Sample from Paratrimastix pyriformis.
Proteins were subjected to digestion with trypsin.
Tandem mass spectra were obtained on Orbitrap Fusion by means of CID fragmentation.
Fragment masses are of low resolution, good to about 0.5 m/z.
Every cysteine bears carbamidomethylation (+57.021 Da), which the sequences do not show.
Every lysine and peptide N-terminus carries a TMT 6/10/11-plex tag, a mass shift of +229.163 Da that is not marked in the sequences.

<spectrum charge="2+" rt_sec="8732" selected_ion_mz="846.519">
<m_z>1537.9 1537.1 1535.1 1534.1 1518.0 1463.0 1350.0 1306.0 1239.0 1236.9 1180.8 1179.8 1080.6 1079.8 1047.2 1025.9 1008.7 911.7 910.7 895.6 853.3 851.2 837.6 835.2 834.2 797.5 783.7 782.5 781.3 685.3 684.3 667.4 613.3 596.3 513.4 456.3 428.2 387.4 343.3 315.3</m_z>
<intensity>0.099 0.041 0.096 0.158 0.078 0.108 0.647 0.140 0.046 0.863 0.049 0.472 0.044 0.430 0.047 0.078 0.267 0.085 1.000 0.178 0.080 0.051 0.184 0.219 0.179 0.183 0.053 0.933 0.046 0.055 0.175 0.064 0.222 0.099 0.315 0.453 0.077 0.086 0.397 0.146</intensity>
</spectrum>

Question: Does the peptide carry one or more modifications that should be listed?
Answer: No.

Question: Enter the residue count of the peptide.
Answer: Residues: 14.

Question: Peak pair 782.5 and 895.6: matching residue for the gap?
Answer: The gap amounts to 113.1; the matching residue is leucine or isoleucine (L/I) at residue mass 113.1.

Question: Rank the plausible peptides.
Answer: LLGPGDILAPEVLR
Probability: 99%

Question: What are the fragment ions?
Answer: 315.3 = a(1) | 343.3 = b(1) | 387.4 = y(3) | 428.2 = a(2) | 456.3 = b(2) | 513.4 = b(3) | 596.3 = y(5)-NH3 | 613.3 = y(5) | 684.3 = y(6) | 685.3 = y(6) isotope | 782.5 = b(6) | 783.7 = b(6) isotope | 797.5 = y(7) | 837.6 = parent-H2O 2+ | 895.6 = b(7) | 910.7 = y(8) | 911.7 = y(8) isotope | 1008.7 = b(8) | 1025.9 = y(9) | 1079.8 = b(9) | 1080.6 = b(9) isotope | 1179.8 = y(11) | 1180.8 = y(11) isotope | 1236.9 = y(12) | 1306.0 = b(11) | 1350.0 = y(13) | 1518.0 = b(13)

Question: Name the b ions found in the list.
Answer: b1, b2, b3, b6, b7, b8, b9, b11 and b13.